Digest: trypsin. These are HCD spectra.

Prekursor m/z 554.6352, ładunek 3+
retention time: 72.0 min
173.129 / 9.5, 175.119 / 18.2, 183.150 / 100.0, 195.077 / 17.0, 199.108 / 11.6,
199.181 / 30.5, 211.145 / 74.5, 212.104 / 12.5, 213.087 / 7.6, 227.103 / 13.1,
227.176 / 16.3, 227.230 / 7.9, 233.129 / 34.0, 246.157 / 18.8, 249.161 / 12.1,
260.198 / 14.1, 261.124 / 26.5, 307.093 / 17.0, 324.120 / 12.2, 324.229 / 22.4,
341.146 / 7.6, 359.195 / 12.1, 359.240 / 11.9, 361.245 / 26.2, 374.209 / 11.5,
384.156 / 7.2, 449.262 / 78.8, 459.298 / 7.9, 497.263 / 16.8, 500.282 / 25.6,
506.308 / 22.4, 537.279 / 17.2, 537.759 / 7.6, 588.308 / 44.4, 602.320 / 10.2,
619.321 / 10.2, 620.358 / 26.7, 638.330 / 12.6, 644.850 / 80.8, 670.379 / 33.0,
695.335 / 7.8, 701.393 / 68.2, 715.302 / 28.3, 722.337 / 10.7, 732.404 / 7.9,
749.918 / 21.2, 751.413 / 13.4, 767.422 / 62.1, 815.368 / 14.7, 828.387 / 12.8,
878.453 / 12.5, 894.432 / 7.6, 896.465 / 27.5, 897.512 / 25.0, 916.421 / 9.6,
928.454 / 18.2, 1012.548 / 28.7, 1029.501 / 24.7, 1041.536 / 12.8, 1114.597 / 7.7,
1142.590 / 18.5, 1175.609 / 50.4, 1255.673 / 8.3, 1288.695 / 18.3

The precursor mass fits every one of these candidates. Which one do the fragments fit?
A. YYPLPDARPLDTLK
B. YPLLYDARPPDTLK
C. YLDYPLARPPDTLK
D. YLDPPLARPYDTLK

Chosen: B (YPLLYDARPPDTLK). Ion matches (b and y): 4 for A, 14 for B, 6 for C and 3 for D.

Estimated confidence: 99%
Peak identities:
m/z 233.129: a2
m/z 260.198: y2
m/z 261.124: b2
m/z 324.229: internal PLL
m/z 361.245: y3
m/z 374.209: b3
m/z 449.262: y8^2
m/z 500.282: y13^3
m/z 588.308: y10^2
m/z 602.320: internal PLLYD
m/z 644.850: y11^2
m/z 670.379: y6
m/z 701.393: y12^2
m/z 749.918: y13^2
m/z 897.512: y8
m/z 1012.548: y9
m/z 1175.609: y10
m/z 1288.695: y11
Likely interfering peptide: NPEFNFIAR/2 at m/z 554.28, with y1 175.119, b2 212.104, y2 246.157, b3 341.146, y3 359.240, y4 506.308, y6 767.422, y7 896.465